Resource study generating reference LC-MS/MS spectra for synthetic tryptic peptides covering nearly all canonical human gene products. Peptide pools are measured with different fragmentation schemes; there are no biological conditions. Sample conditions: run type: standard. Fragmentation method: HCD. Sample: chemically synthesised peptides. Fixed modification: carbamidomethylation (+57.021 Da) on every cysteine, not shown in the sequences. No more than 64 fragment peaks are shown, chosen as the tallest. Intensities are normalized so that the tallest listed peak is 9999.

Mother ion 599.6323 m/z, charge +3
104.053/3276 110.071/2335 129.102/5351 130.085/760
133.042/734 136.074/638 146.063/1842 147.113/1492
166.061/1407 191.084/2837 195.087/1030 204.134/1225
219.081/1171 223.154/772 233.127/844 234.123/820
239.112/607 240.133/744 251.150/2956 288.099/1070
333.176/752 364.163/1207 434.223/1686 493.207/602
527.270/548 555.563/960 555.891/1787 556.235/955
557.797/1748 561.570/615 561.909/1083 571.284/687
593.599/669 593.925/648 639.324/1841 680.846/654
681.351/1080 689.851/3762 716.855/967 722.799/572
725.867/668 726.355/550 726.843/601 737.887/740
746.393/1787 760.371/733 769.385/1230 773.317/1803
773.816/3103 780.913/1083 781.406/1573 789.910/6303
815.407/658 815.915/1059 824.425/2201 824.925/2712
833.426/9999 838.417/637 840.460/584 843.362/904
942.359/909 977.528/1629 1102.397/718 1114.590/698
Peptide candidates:
  MSSLTYHHRLHTGEK | confident, 99%
PTMs: none; Precursor error: -2.1 ppm; Bonds covered: 12 of 14; Precursor neutral mass: 1795.875 Da
Ion assignments: 833.43 y14 2+; 789.91 y13 2+; 129.10 y1-H2O; 689.85 y11 2+; 104.05 M immonium; 251.15 internal-LH; 191.08 a2; 824.93 y14-H2O 2+ M+1; 110.07 H immonium; 824.43 y14-H2O 2+; 639.32 y10 2+; 746.39 y12 2+; 557.80 y9 2+; 434.22 y4; 977.53 y8; 147.11 y1; 219.08 b2; 780.91 y13-H2O 2+; 681.35 y11-H2O 2+ M+1; 288.10 b3-H2O; 223.15 internal-LH-CO; 130.09 y1-NH3; 333.18 y3; 737.89 y12-NH3 2+; 1114.59 y9; 571.28 y5; 680.85 y11-H2O 2+; 136.07 Y immonium; 239.11 internal-HT; 840.46 y7